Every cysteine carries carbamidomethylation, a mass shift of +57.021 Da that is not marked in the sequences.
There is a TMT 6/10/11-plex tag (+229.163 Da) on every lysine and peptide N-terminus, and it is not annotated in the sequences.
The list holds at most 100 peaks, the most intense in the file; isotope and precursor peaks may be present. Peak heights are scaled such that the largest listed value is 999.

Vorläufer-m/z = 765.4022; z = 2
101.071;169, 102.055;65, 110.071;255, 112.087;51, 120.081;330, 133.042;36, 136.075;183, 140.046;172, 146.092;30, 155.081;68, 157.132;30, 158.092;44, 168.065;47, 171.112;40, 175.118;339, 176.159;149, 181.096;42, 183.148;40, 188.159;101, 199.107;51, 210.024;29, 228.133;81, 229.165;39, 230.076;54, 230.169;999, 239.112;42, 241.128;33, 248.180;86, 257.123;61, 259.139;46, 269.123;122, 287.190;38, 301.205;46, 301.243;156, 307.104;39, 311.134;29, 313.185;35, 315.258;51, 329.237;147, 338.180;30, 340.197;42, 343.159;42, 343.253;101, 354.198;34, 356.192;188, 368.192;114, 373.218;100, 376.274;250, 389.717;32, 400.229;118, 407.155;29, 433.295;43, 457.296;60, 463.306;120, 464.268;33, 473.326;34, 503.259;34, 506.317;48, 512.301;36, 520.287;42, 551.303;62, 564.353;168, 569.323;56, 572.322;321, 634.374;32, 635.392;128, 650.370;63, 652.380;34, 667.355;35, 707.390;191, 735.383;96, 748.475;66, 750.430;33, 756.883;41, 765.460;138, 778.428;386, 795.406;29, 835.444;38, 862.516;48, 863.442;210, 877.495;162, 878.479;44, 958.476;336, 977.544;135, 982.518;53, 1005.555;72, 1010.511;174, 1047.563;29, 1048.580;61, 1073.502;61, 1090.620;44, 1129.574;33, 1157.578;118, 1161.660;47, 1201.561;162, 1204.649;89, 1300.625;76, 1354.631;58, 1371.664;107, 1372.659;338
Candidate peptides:
  VQDYQFFPTR (very strong, 99%)
Chemical formula: C69[13C]4H105N16[15N]O19 | Mass error: +1.4 ppm | Bond coverage: 8 of 9 | Taxon: Nematostella vectensis | Neutral mass: 1528.790 Da | Peptide ends: one end was not made by the enzyme | Order taken from the database: P8-T9
Matched peaks: 175.118 = y1; 373.218 = y3; 520.287 = y4; 667.355 = y5; 795.406 = y6; 958.476 = y7; 1073.502 = y8; 1201.561 = y9; 329.237 = b1; 457.296 = b2; 572.322 = b3; 735.383 = b4; 863.442 = b5; 1010.511 = b6; 1157.578 = b7; 158.092 = y1-NH3; 259.139 = y2-NH3; 356.192 = y3-NH3; 503.259 = y4-NH3; 301.243 = a1; 707.390 = a4; 835.444 = a5; 982.518 = a6; 756.883 = precursor-NH3^2; 407.155 = int(QDY); 101.071 = immonium Q; 112.087 = immonium R-NH3; 120.081 = immonium F; 136.075 = immonium Y; 230.169 = tag ion

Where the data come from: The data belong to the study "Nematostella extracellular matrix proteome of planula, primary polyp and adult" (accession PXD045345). The sample was sourced from Nematostella vectensis. Sample details: material: decellularized mesoglea (extracellular matrix). Digestion protease: trypsin. Measurements were performed with Q Exactive as the instrument.